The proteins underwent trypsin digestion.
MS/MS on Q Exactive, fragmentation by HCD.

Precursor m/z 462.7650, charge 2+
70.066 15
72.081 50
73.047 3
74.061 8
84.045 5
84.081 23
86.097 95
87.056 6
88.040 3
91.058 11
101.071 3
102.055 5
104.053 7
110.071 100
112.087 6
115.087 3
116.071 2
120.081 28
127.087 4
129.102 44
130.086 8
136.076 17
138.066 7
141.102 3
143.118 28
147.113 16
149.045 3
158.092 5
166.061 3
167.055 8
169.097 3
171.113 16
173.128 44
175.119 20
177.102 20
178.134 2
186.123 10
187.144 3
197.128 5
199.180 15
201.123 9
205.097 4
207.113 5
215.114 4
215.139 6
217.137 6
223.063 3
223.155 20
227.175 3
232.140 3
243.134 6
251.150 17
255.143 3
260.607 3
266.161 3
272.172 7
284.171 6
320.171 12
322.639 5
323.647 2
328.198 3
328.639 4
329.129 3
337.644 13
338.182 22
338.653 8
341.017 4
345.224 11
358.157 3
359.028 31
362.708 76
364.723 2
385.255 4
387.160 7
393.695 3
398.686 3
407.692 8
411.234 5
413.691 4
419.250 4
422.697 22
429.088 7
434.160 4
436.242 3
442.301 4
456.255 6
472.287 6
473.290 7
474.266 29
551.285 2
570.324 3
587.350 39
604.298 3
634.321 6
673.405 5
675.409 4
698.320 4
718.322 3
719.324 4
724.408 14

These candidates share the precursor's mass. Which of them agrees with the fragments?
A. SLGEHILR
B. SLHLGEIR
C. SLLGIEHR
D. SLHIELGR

Answer: D (SLHIELGR). Matched b and y ions per candidate: 5 for A, 8 for B, 5 for C and 10 for D.

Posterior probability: 0.99
Ion assignments:
m/z 84.045: Imm-E-H2O
m/z 86.097: Imm-L/I
m/z 102.055: Imm-E
m/z 110.071: Imm-H
m/z 112.087: Imm-R-NH3
m/z 143.118: int. LG-CO
m/z 158.092: y(1)-NH3
m/z 171.113: int. LG
m/z 173.128: a(2)
m/z 175.119: y(1)
m/z 201.123: b(2)
m/z 215.114: y(2)-NH3
m/z 215.139: int. IE-CO
m/z 223.155: int. LH-CO
m/z 232.140: y(2)
m/z 243.134: int. IE
m/z 251.150: int. LH
m/z 320.171: b(3)-H2O
m/z 328.198: y(3)-NH3
m/z 338.182: b(3)
m/z 345.224: y(3)
m/z 362.708: y(6) 2+
m/z 419.250: y(7) 2+
m/z 456.255: y(4)-H2O
m/z 474.266: y(4)
m/z 570.324: y(5)-NH3
m/z 587.350: y(5)
m/z 724.408: y(6)